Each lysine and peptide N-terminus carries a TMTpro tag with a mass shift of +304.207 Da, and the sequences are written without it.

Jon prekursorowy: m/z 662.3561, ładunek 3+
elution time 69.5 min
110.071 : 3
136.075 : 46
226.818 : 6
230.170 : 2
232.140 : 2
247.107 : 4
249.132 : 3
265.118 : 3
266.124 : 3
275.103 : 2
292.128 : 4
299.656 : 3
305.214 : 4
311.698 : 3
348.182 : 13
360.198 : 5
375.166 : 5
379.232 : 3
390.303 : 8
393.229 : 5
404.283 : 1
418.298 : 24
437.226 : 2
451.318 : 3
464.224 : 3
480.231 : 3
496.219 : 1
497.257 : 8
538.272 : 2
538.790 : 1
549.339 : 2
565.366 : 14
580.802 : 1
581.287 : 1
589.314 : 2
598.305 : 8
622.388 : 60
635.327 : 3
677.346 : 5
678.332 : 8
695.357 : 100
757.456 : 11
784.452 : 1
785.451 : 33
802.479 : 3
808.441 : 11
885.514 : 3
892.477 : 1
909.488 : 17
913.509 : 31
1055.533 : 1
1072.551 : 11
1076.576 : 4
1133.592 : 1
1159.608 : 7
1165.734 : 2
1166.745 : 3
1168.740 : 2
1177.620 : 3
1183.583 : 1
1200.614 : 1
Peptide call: IFGYQYTIPTHQGR
Certainty: firm, 99%
Modifications: only the fixed ones; Elemental formula: C86[13C]7H138N22[15N]2O24; Theoretical neutral mass: 1984.0491 Da; Intensity explained: 89%; Bonds covered: 12 of 13; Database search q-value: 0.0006; Precursor neutral mass: 1984.046 Da; Residues the ladder does not order: G13-R14
Interpreted peaks: y6 at 695.357, b3 at 622.388, Imm-Y at 136.075, b4 at 785.451, b5 at 913.509, b1 at 418.298, y8 at 909.488, b2 at 565.366, y6^2+ at 348.182, a4 at 757.456, y9 at 1072.551, y7 at 808.441, y5 at 598.305, y6-17 at 678.332, y4 at 497.257, a1 at 390.303, b7-18 at 1159.608, y3 at 360.198, y6-18 at 677.346, int(YT-18) at 247.107, int(YQ) at 292.128, b6 at 1076.576, whole tag at 305.214, y4^2+ at 249.132, a5 at 885.514, Imm-H at 110.071, b7 at 1177.620, int(HQ) at 266.124, y4-17 at 480.231, int(PTHQ) at 464.224, y5^2+ at 299.656, int(YT) at 265.118, y2 at 232.140, y9-17 at 1055.533, y10 at 1200.614, int(FGYQ) at 496.219, y10-17 at 1183.583

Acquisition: The sample was digested using trypsin. MS instrument: Orbitrap Fusion Lumos.